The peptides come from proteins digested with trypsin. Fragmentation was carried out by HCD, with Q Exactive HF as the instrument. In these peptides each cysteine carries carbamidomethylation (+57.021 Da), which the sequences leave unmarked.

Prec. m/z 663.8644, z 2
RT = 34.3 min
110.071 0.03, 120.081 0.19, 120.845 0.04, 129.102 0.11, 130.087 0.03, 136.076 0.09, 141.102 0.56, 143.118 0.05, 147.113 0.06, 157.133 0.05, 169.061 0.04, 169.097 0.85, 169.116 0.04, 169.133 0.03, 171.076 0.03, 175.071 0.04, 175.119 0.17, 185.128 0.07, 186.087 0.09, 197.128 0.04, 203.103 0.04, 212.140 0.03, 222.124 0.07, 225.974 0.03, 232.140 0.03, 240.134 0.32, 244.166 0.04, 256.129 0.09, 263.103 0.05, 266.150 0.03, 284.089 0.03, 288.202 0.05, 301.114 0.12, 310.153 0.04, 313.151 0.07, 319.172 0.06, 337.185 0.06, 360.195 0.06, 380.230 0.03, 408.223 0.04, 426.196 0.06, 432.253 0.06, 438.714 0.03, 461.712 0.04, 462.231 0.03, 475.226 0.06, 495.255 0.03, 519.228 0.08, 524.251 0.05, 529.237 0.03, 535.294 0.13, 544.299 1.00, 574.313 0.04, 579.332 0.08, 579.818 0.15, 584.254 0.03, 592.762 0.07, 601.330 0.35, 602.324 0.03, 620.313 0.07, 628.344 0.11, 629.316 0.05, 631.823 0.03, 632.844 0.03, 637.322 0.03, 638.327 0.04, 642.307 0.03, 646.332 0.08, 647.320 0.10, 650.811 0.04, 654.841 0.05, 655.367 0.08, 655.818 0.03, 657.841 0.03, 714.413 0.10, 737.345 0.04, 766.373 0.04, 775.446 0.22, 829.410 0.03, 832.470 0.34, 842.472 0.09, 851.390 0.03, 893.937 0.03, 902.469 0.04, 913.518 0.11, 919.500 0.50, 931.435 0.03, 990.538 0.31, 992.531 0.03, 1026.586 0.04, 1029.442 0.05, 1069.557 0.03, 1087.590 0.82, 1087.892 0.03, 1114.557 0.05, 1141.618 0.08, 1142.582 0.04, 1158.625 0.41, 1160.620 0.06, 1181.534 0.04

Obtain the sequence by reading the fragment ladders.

For precursor m/z 663.8644 and charge 2+: neutral mass 1325.714 Da.

From the C-terminus, the y series, with water plus one proton (19.018) as its origin:
y1 175.119: +156.101 = R
y2 232.140: +57.021 = G
y3 319.172: +87.032 = S
y4 432.253: +113.081 = L/I
y 775.446: +343.193 = a gap (residues unknown)
y 832.470: +57.024 = G
y 919.500: +87.030 = S
y 990.538: +71.038 = A
y 1087.590: +97.052 = P
y 1158.625: +71.035 = A
Step from the final y ion to the whole peptide (MH+): 168.10 = perhaps A + P (order unknown)

Beginning at a proton (1.007), read the b ions from the N-terminus:
b2 169.097: +168.090 = perhaps A + P (order unknown)
b3 240.134: +71.037 = A
b4 337.185: +97.051 = P
b5 408.223: +71.038 = A
b6 495.255: +87.032 = S

Result: (168.090 Da)APASG(343.193 Da)LSGR, incomplete where a mass is shown. L stands for leucine or isoleucine, which have the same mass.

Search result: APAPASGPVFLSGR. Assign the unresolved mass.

AP weighs 168.090, for the gap of 168.090.
PVF weighs 343.190, for the gap of 343.193.
Its calculated mass is 1325.709 Da, and the precursor gives 1325.714.

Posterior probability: 99%
Peak annotations: immonium F = 120.081; a2 = 141.102; b2 = 169.097; int. PV-CO = 169.133; y1 = 175.119; int. PV = 197.128; a3 = 212.140; b3-H2O = 222.124; y2 = 232.140; b3 = 240.134; int. PAS = 256.129; int. PAP = 266.150; int. PASG = 313.151; y3 = 319.172; b4 = 337.185; a5 = 380.230; b5 = 408.223; y4 = 432.253; b6 = 495.255; y11-H2O++ = 535.294; y11++ = 544.299; y12++ = 579.818; int. PVFLSG = 601.330; y13++ = 628.344; y7 = 775.446; y8 = 832.470; y9-NH3 = 902.469; y9 = 919.500; y10 = 990.538; y11 = 1087.590; y12 = 1158.625